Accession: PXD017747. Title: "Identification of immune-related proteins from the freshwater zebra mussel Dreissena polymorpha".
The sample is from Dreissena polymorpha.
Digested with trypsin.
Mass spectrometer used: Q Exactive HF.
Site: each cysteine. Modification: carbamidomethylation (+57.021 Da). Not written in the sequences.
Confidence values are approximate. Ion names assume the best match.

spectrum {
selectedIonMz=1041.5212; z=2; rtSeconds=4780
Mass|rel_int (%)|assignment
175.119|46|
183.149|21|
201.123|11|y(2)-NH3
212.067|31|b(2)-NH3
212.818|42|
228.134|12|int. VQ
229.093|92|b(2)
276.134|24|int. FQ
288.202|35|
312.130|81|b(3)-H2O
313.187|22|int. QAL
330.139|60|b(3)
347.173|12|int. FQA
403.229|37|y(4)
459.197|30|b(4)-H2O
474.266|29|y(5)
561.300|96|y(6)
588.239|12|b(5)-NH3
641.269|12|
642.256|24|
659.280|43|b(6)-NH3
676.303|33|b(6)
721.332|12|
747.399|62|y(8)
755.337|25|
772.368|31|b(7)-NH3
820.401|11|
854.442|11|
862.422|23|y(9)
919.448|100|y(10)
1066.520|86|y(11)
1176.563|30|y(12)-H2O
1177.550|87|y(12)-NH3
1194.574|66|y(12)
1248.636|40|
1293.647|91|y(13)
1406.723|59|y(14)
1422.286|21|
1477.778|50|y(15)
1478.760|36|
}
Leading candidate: NNTFQALVQFGDSVSANAAK [0.99]
Formula: C90H140N26O31 | Monoisotopic mass: 2081.0178 Da | Error: +4.8 ppm | Explained intensity: 80% | Bond coverage: 13 of 19 | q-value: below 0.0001 | Precursor neutral mass: 2081.028 Da